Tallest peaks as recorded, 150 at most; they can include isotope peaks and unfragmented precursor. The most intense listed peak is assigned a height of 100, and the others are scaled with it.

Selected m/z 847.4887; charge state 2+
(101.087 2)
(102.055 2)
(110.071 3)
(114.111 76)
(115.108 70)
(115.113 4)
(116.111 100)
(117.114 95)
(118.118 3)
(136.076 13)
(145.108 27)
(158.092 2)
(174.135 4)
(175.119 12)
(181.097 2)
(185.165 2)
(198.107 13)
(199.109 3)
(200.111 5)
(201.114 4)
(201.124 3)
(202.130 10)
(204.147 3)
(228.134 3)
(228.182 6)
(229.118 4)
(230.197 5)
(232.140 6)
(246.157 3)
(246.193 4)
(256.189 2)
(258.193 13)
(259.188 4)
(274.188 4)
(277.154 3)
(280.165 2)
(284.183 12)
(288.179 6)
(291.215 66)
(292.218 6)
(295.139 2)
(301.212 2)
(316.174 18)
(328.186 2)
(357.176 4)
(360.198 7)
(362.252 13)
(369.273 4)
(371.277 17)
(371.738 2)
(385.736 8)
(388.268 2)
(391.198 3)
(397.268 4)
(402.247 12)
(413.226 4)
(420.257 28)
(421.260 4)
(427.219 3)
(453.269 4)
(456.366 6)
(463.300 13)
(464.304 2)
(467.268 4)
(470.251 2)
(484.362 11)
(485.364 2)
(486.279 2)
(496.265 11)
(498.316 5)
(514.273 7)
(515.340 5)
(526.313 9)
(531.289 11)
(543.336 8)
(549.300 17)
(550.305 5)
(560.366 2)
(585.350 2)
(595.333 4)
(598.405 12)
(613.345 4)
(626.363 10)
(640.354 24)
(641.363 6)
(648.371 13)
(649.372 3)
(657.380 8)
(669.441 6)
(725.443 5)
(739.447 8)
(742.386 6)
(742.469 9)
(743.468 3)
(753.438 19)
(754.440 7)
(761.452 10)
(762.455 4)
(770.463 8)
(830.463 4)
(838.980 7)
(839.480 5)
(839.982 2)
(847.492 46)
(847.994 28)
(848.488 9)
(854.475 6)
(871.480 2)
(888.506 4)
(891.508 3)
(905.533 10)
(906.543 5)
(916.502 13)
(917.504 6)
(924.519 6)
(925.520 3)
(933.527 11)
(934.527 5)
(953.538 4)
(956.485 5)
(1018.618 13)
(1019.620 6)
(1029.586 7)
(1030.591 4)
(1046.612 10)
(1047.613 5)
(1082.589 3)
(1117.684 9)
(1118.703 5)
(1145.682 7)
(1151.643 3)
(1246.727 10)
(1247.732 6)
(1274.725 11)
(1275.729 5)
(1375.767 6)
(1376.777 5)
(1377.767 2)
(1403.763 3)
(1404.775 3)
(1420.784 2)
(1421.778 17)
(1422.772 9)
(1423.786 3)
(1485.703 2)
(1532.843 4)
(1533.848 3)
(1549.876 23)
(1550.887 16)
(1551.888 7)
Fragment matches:
102.055,imm. E
114.111,tag reporter
115.108,tag reporter
115.113,tag reporter
116.111,tag reporter
117.114,tag reporter
118.118,tag reporter isotope
136.076,imm. Y
145.108,cleaved tag
201.124,int(VE-CO)
228.134,int(NL)
229.118,int(VE)
274.188,y1-NH3
277.154,int(LY)
291.215,y1
292.218,y1 isotope
301.212,b1
357.176,int(LEN)
385.736,b5++
391.198,int(NLY)
397.268,b2-NH3
402.247,y2-H2O
420.257,y2
421.260,y2 isotope
467.268,b6++
515.340,a3
526.313,b3-NH3
531.289,y3-H2O
543.336,b3
549.300,y3
550.305,y3 isotope
640.354,b4-NH3
641.363,b4-NH3 isotope
648.371,y4
649.372,y4 isotope
657.380,b4
742.469,a5
743.468,a5 isotope
753.438,b5-NH3
754.440,b5-NH3 isotope
761.452,y5
762.455,y5 isotope
770.463,b5
838.980,p-NH3++
839.480,p-NH3++ isotope
839.982,p-NH3++ 2nd isotope
847.492,p++
847.994,p++ isotope
848.488,p++ 2nd isotope
905.533,a6
906.543,a6 isotope
916.502,b6-NH3
917.504,b6-NH3 isotope
924.519,y6
925.520,y6 isotope
933.527,b6
934.527,b6 isotope
1018.618,a7
1019.620,a7 isotope
1029.586,b7-NH3
1030.591,b7-NH3 isotope
1046.612,b7
1047.613,b7 isotope
1117.684,a8
1145.682,b8
1151.643,y8
1246.727,a9
1247.732,a9 isotope
1274.725,b9
1275.729,b9 isotope
1375.767,y10-H2O
1376.777,y10-H2O isotope
1403.763,b10
1404.775,b10 isotope
Candidate peptides:
1. (+144.10)-RLENLYLVEEK(+144.10) - almost certain
PTMs: an iTRAQ 4-plex tag on the N-terminus and an iTRAQ 4-plex tag on K11; Matched intensity: 68%; Taxon: Mus musculus; Measured neutral mass: 1692.963 Da

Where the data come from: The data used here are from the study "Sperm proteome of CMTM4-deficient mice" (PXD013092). Organism: Mus musculus. Sample details: material: sperm; itraq mix: Cmtm4 knockout and wild type. The peptides result from digestion with trypsin. Mass spectrometer used: Q Exactive.